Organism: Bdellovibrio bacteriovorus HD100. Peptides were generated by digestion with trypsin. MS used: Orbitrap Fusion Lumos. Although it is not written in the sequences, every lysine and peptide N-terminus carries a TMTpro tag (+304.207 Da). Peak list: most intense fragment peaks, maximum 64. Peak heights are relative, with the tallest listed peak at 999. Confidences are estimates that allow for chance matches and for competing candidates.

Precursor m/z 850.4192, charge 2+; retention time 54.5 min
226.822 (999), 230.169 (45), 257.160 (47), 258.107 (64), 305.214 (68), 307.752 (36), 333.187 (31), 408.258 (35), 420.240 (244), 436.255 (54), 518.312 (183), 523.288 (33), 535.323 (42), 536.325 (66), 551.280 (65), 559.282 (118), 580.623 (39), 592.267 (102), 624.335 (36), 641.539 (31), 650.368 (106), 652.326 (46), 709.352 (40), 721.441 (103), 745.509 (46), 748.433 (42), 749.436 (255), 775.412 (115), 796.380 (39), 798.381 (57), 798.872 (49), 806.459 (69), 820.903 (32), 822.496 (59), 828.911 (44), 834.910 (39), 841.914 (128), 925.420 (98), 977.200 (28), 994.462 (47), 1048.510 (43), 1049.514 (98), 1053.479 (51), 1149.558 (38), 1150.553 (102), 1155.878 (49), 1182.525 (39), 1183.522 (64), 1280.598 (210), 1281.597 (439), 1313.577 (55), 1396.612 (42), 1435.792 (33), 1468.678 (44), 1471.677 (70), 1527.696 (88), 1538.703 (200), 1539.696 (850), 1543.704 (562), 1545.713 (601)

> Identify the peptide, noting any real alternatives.
* DMTGSEQEMIVR	99%

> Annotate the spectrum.
257.160 -> y2-NH3, 305.214 -> tag ion, 420.240 -> b1, 518.312 -> y4, 523.288 -> a2, 551.280 -> b2, 624.335 -> a3, 652.326 -> b3, 709.352 -> b4, 775.412 -> y6, 796.380 -> b5, 841.914 -> precursor-NH3^2, 925.420 -> b6, 1048.510 -> y9, 1053.479 -> b7, 1149.558 -> y10, 1182.525 -> b8, 1280.598 -> y11, 1313.577 -> b9

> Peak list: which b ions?
b1, b2, b3, b4, b5, b6, b7, b8 and b9.